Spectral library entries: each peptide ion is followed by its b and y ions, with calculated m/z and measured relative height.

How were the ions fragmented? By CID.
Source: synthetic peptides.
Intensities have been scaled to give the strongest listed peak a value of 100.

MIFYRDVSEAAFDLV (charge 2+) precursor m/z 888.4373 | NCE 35
346.197 ... 3% (y3)
392.200 ... 1% (b3)
493.266 ... 10% (y4)
555.264 ... 1% (b4)
564.303 ... 5% (y5)
571.271 ... 1% (b9++)
606.790 ... 3% (b10++)
611.309 ... 1% (y11++)
635.340 ... 8% (y6)
642.308 ... 29% (b11++)
692.841 ... 1% (y12++)
711.365 ... 5% (b5)
715.842 ... 20% (b12++)
764.383 ... 12% (y7)
766.375 ... 7% (y13++)
773.356 ... 100% (b13++)
822.917 ... 2% (y14++)
826.392 ... 3% (b6)
829.898 ... 75% (b14++)
851.415 ... 10% (y8)
925.460 ... 20% (b7)
950.483 ... 1% (y9)
1012.492 ... 7% (b8)
1065.510 ... 2% (y10)
1141.535 ... 20% (b9)
1212.572 ... 27% (b10)
1221.611 ... 2% (y11)
1283.609 ... 36% (b11)
1384.674 ... 1% (y12)
1430.677 ... 15% (b12)
1531.743 ... 1% (y13)
1545.704 ... 8% (b13)

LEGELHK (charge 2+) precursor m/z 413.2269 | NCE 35
147.113 ... 4% (y1)
243.134 ... 33% (b2)
284.172 ... 3% (y2)
292.164 ... 3% (y5++)
300.155 ... 2% (b3)
340.174 ... 1% (b6++)
356.685 ... 6% (y6++)
397.256 ... 7% (y3)
429.198 ... 2% (b4)
526.298 ... 2% (y4)
542.282 ... 1% (b5)
583.320 ... 100% (y5)
679.341 ... 10% (b6)
712.362 ... 15% (y6)

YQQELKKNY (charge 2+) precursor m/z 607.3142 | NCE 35
182.081 ... 2% (y1)
292.129 ... 58% (b2)
296.124 ... 20% (y2)
333.203 ... 1% (y5++)
395.708 ... 1% (b6++)
420.188 ... 13% (b3)
424.219 ... 34% (y3)
459.756 ... 19% (b7++)
461.753 ... 10% (y7++)
516.777 ... 94% (b8++)
525.783 ... 100% (y8++)
549.230 ... 19% (b4)
552.314 ... 32% (y4)
662.314 ... 22% (b5)
665.398 ... 33% (y5)
790.409 ... 7% (b6)
794.441 ... 31% (y6)
918.504 ... 44% (b7)
922.499 ... 54% (y7)
1032.547 ... 2% (b8)
1050.558 ... 4% (y8)